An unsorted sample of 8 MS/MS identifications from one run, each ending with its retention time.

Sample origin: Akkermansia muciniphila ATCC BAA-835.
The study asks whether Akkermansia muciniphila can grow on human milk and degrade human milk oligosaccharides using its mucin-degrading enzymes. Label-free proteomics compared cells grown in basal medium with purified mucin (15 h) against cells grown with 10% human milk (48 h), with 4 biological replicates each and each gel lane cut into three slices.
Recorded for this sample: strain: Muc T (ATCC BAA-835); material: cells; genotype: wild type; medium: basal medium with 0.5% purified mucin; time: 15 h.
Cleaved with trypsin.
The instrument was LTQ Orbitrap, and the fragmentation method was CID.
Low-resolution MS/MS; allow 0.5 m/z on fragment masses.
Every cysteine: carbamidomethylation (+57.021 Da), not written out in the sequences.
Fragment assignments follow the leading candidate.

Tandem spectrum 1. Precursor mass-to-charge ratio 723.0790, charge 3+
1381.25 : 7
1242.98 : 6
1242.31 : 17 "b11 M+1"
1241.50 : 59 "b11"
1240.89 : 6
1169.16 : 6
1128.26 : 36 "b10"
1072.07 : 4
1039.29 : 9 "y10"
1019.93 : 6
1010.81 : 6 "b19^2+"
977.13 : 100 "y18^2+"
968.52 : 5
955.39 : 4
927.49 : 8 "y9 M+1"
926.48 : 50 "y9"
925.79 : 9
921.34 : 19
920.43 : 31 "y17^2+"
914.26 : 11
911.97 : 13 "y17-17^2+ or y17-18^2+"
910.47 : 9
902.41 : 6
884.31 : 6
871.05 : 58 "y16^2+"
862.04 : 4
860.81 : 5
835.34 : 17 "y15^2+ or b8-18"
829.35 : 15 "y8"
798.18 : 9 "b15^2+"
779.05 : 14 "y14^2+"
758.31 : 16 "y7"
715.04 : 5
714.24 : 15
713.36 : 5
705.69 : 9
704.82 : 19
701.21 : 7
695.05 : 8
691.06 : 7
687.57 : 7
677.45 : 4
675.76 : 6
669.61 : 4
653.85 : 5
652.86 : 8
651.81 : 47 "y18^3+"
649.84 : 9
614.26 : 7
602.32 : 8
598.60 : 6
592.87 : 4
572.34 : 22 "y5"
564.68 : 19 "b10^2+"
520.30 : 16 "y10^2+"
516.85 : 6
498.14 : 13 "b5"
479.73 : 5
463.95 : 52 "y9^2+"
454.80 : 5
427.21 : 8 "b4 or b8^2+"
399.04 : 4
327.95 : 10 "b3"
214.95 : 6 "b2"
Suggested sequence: TIIVAINKCDLPAADPVKTK (almost certain)
RT (min): 29.0

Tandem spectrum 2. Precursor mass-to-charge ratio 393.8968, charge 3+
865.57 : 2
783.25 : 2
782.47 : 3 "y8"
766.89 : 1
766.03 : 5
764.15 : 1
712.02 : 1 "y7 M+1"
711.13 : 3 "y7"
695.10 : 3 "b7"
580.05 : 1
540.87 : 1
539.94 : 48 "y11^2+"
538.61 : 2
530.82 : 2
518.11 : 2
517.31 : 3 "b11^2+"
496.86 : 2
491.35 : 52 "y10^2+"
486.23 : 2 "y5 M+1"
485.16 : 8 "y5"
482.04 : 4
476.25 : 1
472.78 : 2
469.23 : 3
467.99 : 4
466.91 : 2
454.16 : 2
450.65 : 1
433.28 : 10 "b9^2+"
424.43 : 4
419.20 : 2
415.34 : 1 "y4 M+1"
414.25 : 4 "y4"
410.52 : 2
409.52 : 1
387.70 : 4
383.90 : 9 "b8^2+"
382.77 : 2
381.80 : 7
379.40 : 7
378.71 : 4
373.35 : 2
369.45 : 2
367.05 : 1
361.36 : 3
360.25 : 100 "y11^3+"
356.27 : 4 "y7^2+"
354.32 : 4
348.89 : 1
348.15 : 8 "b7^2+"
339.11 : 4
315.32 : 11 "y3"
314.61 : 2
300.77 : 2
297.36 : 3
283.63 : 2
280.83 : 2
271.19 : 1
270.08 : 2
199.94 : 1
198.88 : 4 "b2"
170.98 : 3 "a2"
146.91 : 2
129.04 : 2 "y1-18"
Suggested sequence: TPAKAPEAVPAK (almost certain)
RT (min): 9.8

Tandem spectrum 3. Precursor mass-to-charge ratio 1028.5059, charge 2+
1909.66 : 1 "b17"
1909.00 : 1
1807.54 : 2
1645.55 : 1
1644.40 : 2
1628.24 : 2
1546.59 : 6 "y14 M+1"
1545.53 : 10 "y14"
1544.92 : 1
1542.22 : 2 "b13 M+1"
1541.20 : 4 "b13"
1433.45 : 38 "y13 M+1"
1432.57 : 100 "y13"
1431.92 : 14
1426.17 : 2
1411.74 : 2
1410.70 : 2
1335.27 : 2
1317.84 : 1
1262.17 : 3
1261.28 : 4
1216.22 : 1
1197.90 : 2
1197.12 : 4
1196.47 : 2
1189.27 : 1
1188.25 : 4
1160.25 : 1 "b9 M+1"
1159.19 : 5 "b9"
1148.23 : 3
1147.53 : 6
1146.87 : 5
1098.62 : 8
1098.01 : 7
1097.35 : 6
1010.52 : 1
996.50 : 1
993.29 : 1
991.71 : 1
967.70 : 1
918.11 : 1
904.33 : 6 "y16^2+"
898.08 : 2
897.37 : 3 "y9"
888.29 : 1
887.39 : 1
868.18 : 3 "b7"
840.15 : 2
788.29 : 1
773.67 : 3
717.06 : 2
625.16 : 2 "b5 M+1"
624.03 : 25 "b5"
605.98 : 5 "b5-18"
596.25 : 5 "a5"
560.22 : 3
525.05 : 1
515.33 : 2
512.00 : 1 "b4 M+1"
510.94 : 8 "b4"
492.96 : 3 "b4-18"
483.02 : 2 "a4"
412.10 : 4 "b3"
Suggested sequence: TM[+15.9949]YVIPFCMGPLDSPLAK (almost certain)
RT (min): 49.5

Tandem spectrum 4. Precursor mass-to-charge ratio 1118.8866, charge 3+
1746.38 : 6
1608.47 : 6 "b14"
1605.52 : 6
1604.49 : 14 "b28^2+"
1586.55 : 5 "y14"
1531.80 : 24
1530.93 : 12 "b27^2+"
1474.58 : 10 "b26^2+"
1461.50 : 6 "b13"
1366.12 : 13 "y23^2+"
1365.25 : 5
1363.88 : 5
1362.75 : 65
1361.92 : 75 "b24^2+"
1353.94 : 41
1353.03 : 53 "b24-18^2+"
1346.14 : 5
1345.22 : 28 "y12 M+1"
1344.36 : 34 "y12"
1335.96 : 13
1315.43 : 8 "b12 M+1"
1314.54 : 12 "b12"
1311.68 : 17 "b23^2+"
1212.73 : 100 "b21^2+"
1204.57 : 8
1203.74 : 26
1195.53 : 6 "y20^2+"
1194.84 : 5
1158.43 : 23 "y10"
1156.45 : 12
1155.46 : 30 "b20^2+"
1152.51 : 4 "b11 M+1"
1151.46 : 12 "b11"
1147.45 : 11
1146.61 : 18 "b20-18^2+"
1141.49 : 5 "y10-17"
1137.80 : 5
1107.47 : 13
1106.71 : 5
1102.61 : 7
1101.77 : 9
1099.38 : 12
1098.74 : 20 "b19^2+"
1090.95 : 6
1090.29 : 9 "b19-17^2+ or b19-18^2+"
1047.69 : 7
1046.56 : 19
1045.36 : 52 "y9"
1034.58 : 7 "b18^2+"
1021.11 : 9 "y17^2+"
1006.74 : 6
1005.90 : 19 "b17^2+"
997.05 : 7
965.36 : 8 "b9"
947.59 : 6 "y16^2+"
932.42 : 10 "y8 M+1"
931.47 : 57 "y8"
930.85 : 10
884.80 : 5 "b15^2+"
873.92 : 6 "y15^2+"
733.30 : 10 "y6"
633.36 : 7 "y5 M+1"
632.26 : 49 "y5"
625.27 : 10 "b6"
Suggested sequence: TNGRPVPQDSVYFFCNQGEINPTTPQIFK (almost certain)
RT (min): 41.9

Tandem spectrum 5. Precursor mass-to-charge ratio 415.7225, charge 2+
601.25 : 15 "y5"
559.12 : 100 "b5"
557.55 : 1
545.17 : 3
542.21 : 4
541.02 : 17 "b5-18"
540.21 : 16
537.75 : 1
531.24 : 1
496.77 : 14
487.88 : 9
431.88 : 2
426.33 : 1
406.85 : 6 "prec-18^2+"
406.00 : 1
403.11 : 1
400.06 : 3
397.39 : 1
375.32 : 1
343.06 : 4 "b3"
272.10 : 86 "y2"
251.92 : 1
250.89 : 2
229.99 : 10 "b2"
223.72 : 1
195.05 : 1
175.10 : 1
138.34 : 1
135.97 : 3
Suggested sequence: TQLTDPR (highly likely)
RT (min): 11.6

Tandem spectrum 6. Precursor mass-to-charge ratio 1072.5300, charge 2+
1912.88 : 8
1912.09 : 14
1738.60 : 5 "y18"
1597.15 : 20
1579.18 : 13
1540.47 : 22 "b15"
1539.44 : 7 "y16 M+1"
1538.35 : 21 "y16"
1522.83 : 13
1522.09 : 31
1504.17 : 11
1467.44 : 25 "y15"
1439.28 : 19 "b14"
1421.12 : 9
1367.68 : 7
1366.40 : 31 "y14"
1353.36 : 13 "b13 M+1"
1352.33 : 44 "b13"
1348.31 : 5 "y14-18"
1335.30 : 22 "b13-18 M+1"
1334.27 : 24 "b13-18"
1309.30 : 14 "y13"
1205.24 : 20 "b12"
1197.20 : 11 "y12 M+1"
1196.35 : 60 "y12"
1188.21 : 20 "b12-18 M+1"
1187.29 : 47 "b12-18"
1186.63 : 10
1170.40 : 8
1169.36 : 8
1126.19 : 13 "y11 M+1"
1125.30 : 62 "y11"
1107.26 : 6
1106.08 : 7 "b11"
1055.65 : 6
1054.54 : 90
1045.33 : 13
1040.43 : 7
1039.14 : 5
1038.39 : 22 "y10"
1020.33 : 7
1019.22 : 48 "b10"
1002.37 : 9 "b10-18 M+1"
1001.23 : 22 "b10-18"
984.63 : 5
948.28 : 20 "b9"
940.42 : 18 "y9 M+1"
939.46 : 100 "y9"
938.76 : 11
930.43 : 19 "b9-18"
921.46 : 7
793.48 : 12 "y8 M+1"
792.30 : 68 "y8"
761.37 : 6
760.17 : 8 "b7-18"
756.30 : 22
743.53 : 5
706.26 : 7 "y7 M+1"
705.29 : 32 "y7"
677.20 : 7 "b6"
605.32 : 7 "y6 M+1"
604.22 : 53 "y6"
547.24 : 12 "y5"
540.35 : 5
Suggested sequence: NYQSLATGLASVFSTGPM[+15.9949]AGR (almost certain)
RT (min): 47.9

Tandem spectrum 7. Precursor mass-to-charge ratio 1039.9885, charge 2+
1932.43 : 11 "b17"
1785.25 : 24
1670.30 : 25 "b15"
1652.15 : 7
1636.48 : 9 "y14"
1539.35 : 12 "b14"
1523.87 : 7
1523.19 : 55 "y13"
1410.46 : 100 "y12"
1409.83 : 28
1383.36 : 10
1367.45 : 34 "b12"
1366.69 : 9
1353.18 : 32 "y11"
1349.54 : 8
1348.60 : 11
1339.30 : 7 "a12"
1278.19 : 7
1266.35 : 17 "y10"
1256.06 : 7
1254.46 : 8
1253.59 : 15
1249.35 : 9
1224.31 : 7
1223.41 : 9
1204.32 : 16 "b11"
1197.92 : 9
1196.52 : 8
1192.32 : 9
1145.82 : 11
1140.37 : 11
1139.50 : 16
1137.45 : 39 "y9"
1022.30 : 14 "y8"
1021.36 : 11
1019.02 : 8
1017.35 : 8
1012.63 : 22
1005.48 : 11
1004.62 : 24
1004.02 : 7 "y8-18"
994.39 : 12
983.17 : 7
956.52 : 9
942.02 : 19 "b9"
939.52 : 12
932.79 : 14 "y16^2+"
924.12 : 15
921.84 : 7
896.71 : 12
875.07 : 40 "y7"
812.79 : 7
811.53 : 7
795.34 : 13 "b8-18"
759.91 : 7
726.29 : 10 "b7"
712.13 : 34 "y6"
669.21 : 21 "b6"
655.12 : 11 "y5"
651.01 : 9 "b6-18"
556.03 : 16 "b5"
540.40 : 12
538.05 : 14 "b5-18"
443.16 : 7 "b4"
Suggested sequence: TLLDIIGSEDFYGDMDFK (almost certain)
RT (min): 56.2

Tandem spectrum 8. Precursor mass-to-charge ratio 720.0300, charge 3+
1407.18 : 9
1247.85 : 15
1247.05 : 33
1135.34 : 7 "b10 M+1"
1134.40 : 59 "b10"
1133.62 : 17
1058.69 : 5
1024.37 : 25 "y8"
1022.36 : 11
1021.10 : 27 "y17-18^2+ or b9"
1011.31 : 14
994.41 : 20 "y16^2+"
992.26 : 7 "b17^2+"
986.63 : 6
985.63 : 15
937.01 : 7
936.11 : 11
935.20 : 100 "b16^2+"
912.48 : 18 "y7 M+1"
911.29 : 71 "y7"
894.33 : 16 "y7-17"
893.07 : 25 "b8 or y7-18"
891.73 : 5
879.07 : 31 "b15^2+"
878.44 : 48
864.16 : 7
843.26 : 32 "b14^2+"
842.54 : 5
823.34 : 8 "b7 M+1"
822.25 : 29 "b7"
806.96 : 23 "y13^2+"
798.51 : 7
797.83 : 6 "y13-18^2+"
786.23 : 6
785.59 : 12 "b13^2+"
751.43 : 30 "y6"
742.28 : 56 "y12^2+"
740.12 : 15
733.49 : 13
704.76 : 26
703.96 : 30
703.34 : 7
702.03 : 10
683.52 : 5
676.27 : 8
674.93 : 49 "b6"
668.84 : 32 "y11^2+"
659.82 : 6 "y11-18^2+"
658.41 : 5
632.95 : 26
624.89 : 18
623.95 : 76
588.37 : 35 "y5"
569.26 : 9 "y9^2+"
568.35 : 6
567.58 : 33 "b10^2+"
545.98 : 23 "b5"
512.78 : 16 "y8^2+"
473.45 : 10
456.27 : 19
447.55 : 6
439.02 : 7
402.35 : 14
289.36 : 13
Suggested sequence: VADFLEFAQLLCYDALNR (almost certain)
RT (min): 57.7